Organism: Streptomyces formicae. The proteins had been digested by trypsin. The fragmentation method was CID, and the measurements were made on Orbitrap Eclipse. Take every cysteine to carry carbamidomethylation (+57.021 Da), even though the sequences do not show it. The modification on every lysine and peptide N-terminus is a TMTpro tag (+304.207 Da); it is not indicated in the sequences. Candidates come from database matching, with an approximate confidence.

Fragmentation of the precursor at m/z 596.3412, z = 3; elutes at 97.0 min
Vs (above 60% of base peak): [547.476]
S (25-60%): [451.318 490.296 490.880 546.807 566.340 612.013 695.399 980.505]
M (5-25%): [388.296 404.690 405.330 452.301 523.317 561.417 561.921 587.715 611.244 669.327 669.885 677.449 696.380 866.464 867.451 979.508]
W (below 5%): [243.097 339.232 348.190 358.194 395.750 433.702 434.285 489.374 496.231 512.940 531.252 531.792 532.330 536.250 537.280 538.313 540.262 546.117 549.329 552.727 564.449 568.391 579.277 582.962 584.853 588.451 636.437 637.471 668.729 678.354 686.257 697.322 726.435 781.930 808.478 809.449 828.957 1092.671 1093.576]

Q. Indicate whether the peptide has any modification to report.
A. No, there is none to report.

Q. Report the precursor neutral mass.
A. 1786.002 Da. Working: subtract the proton mass 1.00728 from the m/z, then multiply by 3.

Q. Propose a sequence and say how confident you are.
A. ALFDDLLEDK (confidence 98%)

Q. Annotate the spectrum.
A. 451.318 is y1, 566.340 is y2, 695.399 is y3, 348.190 is y3^2, 808.478 is y4, 866.464 is b5, 979.508 is b6, 434.285 is y1-NH3, 549.329 is y2-NH3, 678.354 is y3-NH3, 395.750 is y4-H2O^2, 980.505 is b6 iso1